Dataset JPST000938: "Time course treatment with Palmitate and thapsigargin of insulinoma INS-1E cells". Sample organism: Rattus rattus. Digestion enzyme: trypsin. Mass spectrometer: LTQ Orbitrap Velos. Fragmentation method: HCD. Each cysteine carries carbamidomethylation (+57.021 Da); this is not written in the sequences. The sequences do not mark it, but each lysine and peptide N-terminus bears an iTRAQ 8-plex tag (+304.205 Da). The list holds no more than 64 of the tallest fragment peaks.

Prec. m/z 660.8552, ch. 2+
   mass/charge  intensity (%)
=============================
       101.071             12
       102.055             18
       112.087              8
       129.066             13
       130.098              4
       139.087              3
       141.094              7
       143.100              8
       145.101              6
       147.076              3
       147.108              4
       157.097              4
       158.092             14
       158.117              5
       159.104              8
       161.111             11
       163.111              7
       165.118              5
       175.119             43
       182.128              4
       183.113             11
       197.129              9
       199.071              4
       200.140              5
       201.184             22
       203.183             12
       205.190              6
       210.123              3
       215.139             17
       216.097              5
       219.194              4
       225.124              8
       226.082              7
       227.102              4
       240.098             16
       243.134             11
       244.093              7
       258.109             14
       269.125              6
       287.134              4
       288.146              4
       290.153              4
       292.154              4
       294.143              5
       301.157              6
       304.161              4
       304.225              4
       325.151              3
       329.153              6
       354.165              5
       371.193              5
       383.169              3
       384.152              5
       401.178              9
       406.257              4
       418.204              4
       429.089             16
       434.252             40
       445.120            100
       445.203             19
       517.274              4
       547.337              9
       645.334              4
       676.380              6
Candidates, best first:
1. EIEQVNER	low
2. ELEQVNER	low
Leucine and isoleucine cannot be told apart here.
Precursor neutral mass: 1319.696 Da
Matched peaks for the leading candidate: 175.12: y1, 434.25: b1, 102.06: immonium E, 158.09: y1-NH3, 101.07: immonium Q, 401.18: y3-NH3, 547.34: b2, 112.09: immonium R-NH3, 676.38: b3, 371.19: int. IEQ, 304.16: y2, 287.13: y2-NH3, 645.33: y5, 418.20: y3, 406.26: a1, 517.27: y4